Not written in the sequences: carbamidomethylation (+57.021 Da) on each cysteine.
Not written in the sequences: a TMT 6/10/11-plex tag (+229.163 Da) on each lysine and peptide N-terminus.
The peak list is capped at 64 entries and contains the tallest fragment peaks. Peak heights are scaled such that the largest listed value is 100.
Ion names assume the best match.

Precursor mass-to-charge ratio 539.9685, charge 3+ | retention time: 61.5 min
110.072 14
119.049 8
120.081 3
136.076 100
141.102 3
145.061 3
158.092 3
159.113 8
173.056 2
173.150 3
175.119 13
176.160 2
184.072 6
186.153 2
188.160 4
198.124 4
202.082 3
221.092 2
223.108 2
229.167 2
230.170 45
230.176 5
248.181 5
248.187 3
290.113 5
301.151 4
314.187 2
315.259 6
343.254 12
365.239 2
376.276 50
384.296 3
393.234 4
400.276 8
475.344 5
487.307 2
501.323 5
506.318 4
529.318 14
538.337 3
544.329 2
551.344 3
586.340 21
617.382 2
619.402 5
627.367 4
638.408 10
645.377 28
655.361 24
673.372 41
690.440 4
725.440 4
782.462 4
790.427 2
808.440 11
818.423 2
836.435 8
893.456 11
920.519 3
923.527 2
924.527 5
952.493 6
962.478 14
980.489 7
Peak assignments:
  376.28 y(1) +K
  638.41 y(3) +VY
  725.44 y(4) +S
  782.46 y(5) +G
  343.25 b(1) +L
  400.28 b(2) +G
  529.32 b(3) +E
  586.34 b(4) +G
  673.37 b(5) +S
  836.44 b(6) +Y
  893.46 b(7) +G
  980.49 b(8) +S
  655.36 b(5)-H2O
  818.42 b(6)-H2O
  962.48 b(8)-H2O
  315.26 a(1)
  501.32 a(3)
  645.38 a(5)
  808.44 a(6)
  952.49 a(8)
  145.06 GS internal
  221.09 YG internal
  136.08 imm(Y)
  230.17 intact tag
Peptide: LGEGSYGSVYK
Certainty: 98%
Formula: C68[13C]8H118N14[15N]2O22 | Bonds covered: 9 of 10 | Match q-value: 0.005 | Protein: Serine/threonine-protein kinase 4 (STK4, Q13043) | Protein positions: 36-46 | Protein's organism: Homo sapiens | Order not shown by the fragments: V9-Y10

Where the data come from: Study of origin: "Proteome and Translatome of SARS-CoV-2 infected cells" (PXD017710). This one is from Homo sapiens. Recorded for this sample: run type: fraction series; material: cells; fraction: 4. Protein cleavage by trypsin. The mass spectrometer used was Q Exactive HF, with HCD as the fragmentation method.